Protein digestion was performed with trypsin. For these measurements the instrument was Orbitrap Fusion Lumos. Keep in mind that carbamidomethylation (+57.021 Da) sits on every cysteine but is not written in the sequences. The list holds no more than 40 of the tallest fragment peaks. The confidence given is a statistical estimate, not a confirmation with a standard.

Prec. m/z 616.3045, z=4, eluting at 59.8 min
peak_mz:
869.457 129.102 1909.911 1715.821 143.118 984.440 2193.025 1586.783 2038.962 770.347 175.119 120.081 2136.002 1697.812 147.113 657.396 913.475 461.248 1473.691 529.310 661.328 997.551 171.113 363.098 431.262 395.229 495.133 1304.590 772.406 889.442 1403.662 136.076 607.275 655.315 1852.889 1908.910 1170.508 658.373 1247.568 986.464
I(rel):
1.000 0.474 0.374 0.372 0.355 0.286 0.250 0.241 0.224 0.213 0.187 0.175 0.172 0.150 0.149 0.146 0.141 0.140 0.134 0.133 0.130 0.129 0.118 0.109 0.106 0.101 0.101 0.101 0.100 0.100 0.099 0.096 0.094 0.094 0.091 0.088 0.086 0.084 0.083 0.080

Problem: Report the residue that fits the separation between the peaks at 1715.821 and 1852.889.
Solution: Observed 137.068, residue mass 137.059, matched to histidine (H).

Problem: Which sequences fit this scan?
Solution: GIVGPEGHELSRPEDVEAEATNR (confidence 0.99)

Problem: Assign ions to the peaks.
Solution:
175.12  y1
461.25  y4
661.33  y6
889.44  y8
1473.69  y13
1586.78  y14
1715.82  y15
1852.89  y16
1909.91  y17
2038.96  y18
2136.00  y19
2193.03  y20
171.11  b2
986.46  y9-H2O
607.28  y11-NH3^2
1697.81  y15-H2O
143.12  a2
Apparently also in the isolation window: SCDVDMETFK, charge 2, m/z 616.25; its peaks: y1 147.11, b3 363.10, y3 395.23, y5 655.32, y6 770.35, y8 984.44